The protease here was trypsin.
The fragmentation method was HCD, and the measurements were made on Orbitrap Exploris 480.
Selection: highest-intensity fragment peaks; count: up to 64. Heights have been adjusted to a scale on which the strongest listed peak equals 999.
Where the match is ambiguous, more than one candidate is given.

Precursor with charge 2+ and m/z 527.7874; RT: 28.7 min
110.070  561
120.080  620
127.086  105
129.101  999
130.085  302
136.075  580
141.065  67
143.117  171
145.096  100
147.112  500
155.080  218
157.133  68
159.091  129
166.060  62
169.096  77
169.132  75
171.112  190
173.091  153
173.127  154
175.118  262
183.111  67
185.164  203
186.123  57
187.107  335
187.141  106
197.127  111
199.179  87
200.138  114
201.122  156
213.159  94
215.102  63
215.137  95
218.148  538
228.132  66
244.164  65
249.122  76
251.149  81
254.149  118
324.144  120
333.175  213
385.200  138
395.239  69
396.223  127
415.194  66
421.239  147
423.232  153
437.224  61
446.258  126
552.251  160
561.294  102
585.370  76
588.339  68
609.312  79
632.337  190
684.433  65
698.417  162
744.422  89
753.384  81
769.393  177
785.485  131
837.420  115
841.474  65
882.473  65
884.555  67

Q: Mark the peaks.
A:
y1 +K	147.11
y2 +A	218.15
y3 +D	333.18
y4 +L	446.26
y5 +W	632.34
y6 +H	769.39
y6++	385.20
y7 +I	882.47
b2 +AT	173.09
b4 +IH	423.23
b5 +W	609.31
b7 +LD	837.42
y1-H2O	129.10
y1-NH3	130.09
y2-H2O	200.14
y2-NH3	201.12
b2-H2O	155.08
a2	145.10
a4	395.24
internal WLD	415.19
internal IHW	437.22
internal HWLD	552.25
Imm-H	110.07
Imm-W	159.09

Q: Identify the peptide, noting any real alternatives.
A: ATIHWLDAK 0.99

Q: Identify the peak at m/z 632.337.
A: The identity of the m/z 632.337 peak is y5: the last 5 residues (WLDAK), charge 1+.

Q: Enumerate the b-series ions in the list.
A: b2, b4, b5 and b7.